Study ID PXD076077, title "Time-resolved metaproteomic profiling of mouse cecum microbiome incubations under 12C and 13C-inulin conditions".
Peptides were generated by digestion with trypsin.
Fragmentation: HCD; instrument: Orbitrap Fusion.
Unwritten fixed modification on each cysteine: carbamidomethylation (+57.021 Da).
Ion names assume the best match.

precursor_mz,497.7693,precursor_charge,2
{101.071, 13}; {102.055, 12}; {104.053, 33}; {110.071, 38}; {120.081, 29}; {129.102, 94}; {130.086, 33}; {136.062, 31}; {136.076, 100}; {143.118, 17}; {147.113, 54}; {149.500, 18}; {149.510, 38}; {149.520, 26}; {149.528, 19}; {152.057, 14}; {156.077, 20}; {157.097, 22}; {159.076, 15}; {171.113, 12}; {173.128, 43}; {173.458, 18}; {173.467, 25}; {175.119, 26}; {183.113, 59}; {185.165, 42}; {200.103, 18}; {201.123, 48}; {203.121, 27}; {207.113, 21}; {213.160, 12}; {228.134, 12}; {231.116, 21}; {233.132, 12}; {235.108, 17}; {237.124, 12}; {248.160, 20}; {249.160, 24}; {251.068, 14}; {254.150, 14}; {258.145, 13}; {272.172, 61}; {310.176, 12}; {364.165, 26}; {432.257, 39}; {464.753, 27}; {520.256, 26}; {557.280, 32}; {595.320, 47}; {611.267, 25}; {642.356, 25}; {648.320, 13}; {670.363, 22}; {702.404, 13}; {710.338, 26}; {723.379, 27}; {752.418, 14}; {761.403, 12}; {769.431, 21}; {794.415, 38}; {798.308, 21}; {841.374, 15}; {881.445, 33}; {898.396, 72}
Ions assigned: 183.11 = b2-H2O; 201.12 = b2; 173.13 = a2; 794.42 = y7; 881.45 = y8; 120.08 = F immonium; 723.38 = y6; 175.12 = y1; 254.15 = b3-H2O
Proposed peptides: {"ISASFSNLR": "70%"}